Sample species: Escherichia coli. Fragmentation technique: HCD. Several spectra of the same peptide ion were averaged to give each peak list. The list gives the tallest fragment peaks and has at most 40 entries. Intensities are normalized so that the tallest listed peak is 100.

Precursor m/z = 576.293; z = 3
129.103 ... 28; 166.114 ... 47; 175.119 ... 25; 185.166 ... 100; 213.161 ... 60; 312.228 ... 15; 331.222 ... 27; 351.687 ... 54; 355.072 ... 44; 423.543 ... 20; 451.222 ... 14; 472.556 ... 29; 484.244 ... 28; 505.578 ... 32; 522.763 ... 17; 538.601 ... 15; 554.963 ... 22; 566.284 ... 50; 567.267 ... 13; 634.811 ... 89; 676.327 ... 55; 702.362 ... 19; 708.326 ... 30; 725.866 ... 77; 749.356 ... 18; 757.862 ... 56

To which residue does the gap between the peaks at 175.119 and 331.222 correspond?
Taking the difference yields 156.103, in agreement with arginine (R), residue mass 156.101.

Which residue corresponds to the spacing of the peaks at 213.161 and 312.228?
The gap equals 99.067 and corresponds to valine (V), which has a residue mass of 99.068.

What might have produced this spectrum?
* LVVM[+15.9949]HSVQDGQADRR: secure, 99%

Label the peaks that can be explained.
166.114 = y2^2, 175.119 = y1, 185.166 = a2, 213.161 = b2, 312.228 = b3, 331.222 = y2, 351.687 = y6^2, 472.556 = y12^3, 505.578 = y13^3, 522.763 = y9^2, 538.601 = y14^3, 554.963 = precursor-64^3, 566.284 = y10^2, 634.811 = y11^2, 676.327 = y12-64^2, 702.362 = y6, 708.326 = y12^2, 725.866 = y13-64^2, 749.356 = y13-17^2, 757.862 = y13^2